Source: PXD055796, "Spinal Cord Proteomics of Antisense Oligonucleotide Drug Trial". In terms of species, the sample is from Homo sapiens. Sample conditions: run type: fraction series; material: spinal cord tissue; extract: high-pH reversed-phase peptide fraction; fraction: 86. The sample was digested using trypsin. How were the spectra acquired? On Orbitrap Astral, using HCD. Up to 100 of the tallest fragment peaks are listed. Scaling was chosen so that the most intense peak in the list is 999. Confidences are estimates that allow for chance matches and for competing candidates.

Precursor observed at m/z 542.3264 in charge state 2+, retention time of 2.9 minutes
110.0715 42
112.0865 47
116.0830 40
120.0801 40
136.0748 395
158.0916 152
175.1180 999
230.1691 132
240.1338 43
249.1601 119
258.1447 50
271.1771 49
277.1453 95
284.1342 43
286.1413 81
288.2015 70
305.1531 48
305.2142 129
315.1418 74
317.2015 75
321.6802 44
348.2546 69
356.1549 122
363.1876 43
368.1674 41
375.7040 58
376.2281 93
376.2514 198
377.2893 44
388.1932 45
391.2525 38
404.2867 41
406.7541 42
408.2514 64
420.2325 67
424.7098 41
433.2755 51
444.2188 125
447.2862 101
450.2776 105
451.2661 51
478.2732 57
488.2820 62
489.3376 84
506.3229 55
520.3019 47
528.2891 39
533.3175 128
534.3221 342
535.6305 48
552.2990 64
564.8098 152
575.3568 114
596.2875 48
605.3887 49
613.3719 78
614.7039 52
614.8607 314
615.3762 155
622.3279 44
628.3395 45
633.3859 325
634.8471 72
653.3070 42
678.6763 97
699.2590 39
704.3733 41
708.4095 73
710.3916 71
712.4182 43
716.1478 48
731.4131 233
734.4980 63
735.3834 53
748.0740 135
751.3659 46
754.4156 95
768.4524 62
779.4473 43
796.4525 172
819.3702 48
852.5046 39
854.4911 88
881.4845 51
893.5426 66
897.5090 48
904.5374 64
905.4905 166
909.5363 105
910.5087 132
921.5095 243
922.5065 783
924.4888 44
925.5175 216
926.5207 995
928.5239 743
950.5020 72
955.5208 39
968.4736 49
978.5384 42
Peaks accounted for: 175.1180 = y1, 288.2015 = y2, 451.2661 = y3, 708.4095 = y6, 376.2514 = b1, 447.2862 = b2, 534.3221 = b3, 633.3859 = b4, 796.4525 = b5, 909.5363 = b6, 158.0916 = y1-NH3, 271.1771 = y2-NH3, 615.3762 = b4-H2O, 348.2546 = a1, 506.3229 = a3, 768.4524 = a5, 533.3175 = precursor-H2O++, 240.1338 = int. ASV-H2O, 258.1447 = int. ASV, 112.0865 = immonium R-NH3, 136.0748 = immonium Y, 305.2142 = intact tag
Possible sequences: {"(tmtpro)-AASVYIR": 0.95}
Monoisotopic mass: 1082.6409 Da
Explained intensity: 31%
Bond coverage: 6 of 6
From protein: WD repeat-containing protein 19 (WDR19, Q8NEZ3)
Position in protein: 872-878
Taxon: Homo sapiens
Neutral mass: 1082.638 Da
Stretches of unproven order: none